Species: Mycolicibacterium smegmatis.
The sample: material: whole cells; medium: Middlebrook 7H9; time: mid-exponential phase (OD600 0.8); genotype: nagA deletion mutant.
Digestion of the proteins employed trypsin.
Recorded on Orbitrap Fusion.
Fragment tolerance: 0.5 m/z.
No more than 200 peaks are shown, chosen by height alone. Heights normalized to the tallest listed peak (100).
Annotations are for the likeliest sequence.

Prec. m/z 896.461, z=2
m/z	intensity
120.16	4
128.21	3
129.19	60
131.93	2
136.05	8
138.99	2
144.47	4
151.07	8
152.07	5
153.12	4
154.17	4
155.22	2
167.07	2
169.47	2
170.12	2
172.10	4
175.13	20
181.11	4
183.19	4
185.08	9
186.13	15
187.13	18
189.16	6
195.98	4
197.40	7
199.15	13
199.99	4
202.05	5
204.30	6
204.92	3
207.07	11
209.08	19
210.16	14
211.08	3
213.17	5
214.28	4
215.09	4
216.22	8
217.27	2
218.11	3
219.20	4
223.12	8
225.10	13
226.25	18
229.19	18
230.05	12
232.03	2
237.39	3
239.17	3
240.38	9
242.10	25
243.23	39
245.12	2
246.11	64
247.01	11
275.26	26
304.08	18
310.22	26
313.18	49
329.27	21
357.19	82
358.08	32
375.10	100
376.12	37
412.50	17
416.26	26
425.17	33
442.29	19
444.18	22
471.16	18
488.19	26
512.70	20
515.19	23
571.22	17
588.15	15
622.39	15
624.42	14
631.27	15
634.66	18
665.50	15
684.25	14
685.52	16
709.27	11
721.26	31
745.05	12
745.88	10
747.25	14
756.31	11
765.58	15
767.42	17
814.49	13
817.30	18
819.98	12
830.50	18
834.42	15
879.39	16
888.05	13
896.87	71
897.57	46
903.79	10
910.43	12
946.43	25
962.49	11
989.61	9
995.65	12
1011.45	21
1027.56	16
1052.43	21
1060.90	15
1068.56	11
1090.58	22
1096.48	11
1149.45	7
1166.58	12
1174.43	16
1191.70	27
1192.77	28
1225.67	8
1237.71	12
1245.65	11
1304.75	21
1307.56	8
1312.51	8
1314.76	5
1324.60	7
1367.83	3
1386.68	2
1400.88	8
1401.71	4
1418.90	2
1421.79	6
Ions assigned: 129.19 is y_1-H2O, 218.11 is a_2, 246.11 is b_2, 275.26 is y_2, 357.19 is b_3-H2O, 375.10 is b_3, 471.16 is b_4-NH3, 488.19 is b_4, 684.25 is b_6-H2O, 721.26 is y_6, 830.50 is b_7, 834.42 is y_7, 962.49 is y_8, 1090.58 is y_9, 1191.70 is y_10, 1304.75 is y_11
Peptide call: MNELLTQQLTDETKK
Estimated confidence: 0.99
PTMs: none
Formula: C75H130N20O28S
Matched intensity: 27%
Backbone bonds with an ion: 9 of 14
Species: Mycolicibacterium smegmatis
Neutral mass: 1790.907 Da